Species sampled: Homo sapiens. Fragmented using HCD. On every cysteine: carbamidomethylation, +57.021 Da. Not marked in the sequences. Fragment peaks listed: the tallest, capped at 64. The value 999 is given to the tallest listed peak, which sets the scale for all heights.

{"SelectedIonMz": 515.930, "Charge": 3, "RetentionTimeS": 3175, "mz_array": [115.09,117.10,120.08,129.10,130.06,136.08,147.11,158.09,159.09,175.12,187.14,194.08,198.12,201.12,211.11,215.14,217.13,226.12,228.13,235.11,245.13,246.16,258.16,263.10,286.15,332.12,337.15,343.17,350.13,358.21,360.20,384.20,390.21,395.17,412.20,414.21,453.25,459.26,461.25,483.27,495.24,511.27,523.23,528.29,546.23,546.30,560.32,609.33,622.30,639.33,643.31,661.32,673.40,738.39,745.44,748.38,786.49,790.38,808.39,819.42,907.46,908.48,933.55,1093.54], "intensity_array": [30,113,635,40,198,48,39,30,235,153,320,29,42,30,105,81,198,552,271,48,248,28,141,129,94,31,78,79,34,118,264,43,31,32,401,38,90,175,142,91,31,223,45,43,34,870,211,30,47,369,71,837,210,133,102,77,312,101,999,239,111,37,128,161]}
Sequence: VQPQWVFDSVNAR
Conf.: almost certain
Modified residues: none; Monoisotopic mass: 1544.7736 Da; Explained intensity: 69%; From protein: Pescadillo homolog (PES1, O00541); Taxon: Homo sapiens; Order not shown by the fragments: V1-Q2, P3-Q4
Peak labels: Imm-F (120.08), y1-NH3 (158.09), Imm-W (159.09), y1 (175.12), internal QP-CO (198.12), b2-NH3 (211.11), internal QP (226.12), b2 (228.13), internal FD-CO (235.11), y2 (246.16), internal WV-CO (258.16), internal FD (263.10), internal WV (286.15), internal FDS-H2O (332.12), y3-NH3 (343.17), internal FDS (350.13), y3 (360.20), internal PQW (412.20), internal QWV (414.21), b4 (453.25), y4 (459.26), internal PQWV (511.27), y5 (546.30), b5-NH3 (622.30), b5 (639.33), y6-H2O (643.31), y6 (661.32), b6 (738.39), y7-H2O (790.38), y7 (808.39), y8 (907.46), y9 (1093.54)